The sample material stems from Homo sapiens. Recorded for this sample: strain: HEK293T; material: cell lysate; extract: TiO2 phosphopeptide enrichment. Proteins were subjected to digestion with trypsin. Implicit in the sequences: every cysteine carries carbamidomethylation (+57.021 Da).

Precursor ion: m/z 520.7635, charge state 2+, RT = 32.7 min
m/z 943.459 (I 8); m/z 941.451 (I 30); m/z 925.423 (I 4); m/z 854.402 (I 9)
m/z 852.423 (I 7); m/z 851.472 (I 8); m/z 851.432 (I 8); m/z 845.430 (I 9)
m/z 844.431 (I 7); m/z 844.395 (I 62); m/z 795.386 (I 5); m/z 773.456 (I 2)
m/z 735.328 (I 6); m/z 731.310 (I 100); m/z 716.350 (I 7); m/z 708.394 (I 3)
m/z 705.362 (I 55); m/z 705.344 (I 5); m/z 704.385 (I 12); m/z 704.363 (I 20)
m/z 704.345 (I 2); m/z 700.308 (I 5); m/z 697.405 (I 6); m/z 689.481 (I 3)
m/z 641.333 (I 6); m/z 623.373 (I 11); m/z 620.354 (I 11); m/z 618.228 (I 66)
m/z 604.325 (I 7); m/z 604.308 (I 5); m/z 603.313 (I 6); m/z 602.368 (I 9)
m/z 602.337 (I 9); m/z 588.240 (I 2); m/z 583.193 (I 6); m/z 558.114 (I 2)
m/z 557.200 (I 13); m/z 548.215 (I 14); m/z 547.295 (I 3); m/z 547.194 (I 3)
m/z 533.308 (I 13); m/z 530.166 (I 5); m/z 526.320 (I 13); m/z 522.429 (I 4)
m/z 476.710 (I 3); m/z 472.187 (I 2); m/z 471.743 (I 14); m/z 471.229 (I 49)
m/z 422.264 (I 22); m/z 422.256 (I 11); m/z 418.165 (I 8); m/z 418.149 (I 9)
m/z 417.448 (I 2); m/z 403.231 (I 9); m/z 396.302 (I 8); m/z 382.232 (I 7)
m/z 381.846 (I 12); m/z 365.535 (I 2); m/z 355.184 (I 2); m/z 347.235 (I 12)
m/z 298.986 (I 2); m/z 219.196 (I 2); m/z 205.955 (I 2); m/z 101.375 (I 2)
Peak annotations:
418.149: y2 +Y[Phospho]R
547.194: y3 +E
618.228: y4 +A
731.310: y5 +L
844.395: y6 +L
941.451: y7 +P
471.229: y7^2
623.373: b6
530.166: y3-NH3
557.200: LAEY[Phospho] internal
Interpretation: VPLLAEY[Phospho]R - 0.99
Theoretical neutral mass: 1039.5103 Da
Bond coverage: 6 of 7
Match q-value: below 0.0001
Taxon: Homo sapiens
Precursor neutral mass: 1039.512 Da
Residues whose order the peaks leave open: Y7-R8